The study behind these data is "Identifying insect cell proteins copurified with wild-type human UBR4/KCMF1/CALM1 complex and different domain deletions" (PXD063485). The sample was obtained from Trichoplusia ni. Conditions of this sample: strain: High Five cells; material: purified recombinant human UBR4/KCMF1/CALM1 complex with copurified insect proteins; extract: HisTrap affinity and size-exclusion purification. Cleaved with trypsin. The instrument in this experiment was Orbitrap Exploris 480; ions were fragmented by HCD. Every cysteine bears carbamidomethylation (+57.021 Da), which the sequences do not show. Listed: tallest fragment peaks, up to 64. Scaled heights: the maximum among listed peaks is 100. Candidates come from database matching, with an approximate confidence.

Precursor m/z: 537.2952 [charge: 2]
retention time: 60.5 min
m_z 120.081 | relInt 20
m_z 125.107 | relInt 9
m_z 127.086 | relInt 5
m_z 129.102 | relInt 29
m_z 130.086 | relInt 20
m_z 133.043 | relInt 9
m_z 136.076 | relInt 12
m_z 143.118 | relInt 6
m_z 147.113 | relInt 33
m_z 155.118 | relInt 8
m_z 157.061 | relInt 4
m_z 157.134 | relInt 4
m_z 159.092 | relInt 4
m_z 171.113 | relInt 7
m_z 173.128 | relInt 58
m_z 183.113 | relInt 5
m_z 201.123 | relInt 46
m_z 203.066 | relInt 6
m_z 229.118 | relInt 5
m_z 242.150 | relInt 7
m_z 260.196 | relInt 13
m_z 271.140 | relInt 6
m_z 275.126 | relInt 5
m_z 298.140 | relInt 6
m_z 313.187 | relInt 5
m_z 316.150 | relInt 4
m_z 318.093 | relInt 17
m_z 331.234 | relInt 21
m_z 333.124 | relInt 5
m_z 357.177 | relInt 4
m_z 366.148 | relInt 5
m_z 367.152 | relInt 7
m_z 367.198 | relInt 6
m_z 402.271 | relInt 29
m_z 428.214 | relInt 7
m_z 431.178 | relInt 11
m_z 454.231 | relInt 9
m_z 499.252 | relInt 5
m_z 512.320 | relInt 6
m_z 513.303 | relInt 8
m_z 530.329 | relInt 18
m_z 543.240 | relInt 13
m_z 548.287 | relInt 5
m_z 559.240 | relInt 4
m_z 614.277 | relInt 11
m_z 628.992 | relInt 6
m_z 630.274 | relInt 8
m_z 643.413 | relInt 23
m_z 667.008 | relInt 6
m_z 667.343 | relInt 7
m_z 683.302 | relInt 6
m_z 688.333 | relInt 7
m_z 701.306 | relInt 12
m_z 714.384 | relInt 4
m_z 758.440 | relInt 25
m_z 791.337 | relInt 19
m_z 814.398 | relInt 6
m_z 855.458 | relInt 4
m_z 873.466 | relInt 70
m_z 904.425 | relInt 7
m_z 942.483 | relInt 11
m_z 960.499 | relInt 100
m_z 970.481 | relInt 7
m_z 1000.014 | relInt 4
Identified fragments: 147.113 y1, 260.196 y2, 331.234 y3, 402.271 y4, 530.329 y5, 643.413 y6, 758.440 y7, 873.466 y8, 960.499 y9, 201.123 b2, 316.150 b3, 431.178 b4, 814.398 b8, 129.102 y1-18, 130.086 y1-17, 513.303 y5-17, 855.458 y8-18, 942.483 y9-18, 183.113 b2-18, 298.140 b3-18, 173.128 a2, 203.066 internal SD, 229.118 internal DL, 242.150 internal LQ, 271.140 internal QAA, 313.187 internal LQA, 318.093 internal SDD, 357.177 internal DLQ, 428.214 internal DLQA
First choice: LSDDLQAALK [99%]
Precursor mass error: -0.6 ppm; Explained intensity: 70%; Bonds covered: 9 of 9; From protein: Disks large homolog 5 (LOC113497825, A0A7E5VZ57); Position in protein: 293-302